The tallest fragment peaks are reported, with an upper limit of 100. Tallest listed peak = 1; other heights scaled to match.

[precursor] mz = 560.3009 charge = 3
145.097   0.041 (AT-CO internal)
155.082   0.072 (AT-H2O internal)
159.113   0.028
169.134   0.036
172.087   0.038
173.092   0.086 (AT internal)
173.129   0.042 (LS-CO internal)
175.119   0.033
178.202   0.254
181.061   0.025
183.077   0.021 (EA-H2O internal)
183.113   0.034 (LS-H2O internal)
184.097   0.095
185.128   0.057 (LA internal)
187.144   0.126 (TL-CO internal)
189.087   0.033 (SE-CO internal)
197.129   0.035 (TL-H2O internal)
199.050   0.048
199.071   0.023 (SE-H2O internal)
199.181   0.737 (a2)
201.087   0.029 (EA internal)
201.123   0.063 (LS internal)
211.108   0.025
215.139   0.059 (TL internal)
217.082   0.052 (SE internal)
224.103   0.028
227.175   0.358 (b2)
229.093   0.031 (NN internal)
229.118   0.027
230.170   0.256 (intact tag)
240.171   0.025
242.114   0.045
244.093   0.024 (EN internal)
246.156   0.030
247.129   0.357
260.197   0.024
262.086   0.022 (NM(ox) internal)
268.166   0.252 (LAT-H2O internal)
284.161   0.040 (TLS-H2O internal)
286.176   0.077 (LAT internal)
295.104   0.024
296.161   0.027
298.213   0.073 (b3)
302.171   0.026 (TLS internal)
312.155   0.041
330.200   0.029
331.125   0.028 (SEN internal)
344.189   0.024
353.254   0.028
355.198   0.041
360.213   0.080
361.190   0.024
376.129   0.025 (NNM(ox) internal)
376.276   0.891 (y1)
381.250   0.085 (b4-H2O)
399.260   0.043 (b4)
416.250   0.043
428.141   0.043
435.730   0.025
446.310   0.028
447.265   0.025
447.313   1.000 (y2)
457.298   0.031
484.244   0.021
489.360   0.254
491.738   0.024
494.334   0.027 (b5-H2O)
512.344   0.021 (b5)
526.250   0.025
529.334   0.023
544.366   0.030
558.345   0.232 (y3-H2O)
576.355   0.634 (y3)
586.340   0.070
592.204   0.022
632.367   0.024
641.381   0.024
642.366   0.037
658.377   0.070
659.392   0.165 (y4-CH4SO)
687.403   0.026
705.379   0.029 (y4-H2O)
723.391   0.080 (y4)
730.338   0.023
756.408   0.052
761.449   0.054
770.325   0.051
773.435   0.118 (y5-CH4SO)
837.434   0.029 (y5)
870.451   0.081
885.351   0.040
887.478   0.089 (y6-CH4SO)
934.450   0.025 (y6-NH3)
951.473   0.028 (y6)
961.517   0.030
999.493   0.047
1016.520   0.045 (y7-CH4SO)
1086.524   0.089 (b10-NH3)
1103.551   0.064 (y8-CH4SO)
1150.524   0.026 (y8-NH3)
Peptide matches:
* ILATLSENNM(ox)EAK(tmt) (prob. 0.99)
Chemical formula: C68[13C]4H124N17[15N]O25S; Calculated mass: 1677.8810 Da; Error: -0.1 ppm; Bond coverage: 10 of 12; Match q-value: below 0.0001; Precursor neutral mass: 1677.881 Da; Order not fixed by the main ion series: S6-E7

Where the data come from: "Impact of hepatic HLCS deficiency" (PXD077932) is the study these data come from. Organism of origin: Mus musculus. Digestion was done with trypsin. Spectra from Orbitrap Fusion Lumos, fragmentation method HCD.